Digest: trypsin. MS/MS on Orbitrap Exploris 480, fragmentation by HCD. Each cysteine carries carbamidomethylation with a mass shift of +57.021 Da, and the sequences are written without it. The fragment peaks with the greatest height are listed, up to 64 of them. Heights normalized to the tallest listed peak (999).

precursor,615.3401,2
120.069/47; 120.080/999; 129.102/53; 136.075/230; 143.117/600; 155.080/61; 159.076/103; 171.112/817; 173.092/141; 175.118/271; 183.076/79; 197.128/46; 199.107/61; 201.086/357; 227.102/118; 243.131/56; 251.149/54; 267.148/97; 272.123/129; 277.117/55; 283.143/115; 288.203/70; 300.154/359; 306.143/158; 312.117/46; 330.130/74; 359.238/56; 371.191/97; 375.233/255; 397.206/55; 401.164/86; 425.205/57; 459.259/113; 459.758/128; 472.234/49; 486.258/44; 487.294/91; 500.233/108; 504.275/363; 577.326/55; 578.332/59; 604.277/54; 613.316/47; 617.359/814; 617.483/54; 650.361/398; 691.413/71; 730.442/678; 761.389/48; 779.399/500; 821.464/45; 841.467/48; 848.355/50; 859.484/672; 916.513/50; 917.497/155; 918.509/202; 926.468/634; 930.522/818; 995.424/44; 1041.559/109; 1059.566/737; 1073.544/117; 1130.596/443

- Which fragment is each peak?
  m/z 143.117: a2
m/z 171.112: b2
m/z 173.092: AE-CO internal
m/z 175.118: y1
m/z 183.076: AE-H2O internal
m/z 201.086: AE internal
m/z 243.131: EI internal
m/z 272.123: AEA internal
m/z 288.203: y2
m/z 300.154: b3
m/z 312.117: EAE-H2O internal
m/z 330.130: EAE internal
m/z 371.191: b4
m/z 375.233: y3
m/z 401.164: AEAE internal
m/z 500.233: b5
m/z 504.275: y4
m/z 613.316: b6
m/z 617.359: y5
m/z 730.442: y6
m/z 841.467: y7-H2O
m/z 859.484: y7
m/z 930.522: y8
m/z 1041.559: y9-H2O
m/z 1059.566: y9
m/z 1130.596: y10

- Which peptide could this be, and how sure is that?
  VAEAEILESIR - confident